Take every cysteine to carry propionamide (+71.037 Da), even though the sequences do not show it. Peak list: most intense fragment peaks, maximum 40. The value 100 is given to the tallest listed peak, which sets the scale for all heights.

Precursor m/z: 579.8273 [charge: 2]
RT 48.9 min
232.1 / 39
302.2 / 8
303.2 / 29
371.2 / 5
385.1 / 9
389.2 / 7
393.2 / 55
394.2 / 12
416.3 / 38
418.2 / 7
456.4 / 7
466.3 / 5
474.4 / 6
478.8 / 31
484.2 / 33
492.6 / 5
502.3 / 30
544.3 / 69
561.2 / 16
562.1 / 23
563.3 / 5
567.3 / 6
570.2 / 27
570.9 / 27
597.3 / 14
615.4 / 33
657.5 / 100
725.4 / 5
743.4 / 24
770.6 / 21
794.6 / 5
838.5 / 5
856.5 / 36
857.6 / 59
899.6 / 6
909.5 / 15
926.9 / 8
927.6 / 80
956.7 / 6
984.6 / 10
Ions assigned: y2 +GR = 232.1, y3 +A = 303.2, y4 +L = 416.3, y5 +Q = 544.3, y6 +I = 657.5, y7 +L = 770.6, y8 +S = 857.6, y9 +V = 956.7, y9++ = 478.8, b3 +SDV = 302.2, b4 +S = 389.2, b5 +L = 502.3, b6 +I = 615.4, b7 +Q = 743.4, b8 +L = 856.5, b9 +A = 927.6, b10 +G = 984.6, b4-H2O = 371.2, b5-H2O = 484.2, b6-H2O = 597.3, b7-H2O = 725.4, b8-H2O = 838.5, b9-H2O = 909.5, a9 = 899.6, prec-H2O++ = 570.9
Possible sequences:
- SDVSLIQLAGR (confidence 0.99)
Formula: C49H87N15O17 | Error: -0.3 ppm | Explained intensity: 79% | Cleavages seen: 9 of 10 | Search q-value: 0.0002 | Order not shown by the fragments: S1-D2

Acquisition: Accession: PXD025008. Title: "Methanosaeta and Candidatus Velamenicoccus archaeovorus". Sample details: run type: fraction series; organism: Methanosaeta and Candidatus Velamenicoccus archaeovorus (enrichment culture); material: cells; medium: methanogenic medium with limonene as carbon source; extract: 10 000 S pellet (10kS cells); fraction: gel slice 04. The proteins underwent trypsin digestion. Instrument = LTQ Orbitrap Velos; fragmentation = CID. Fragment m/z values are accurate only to about 0.5.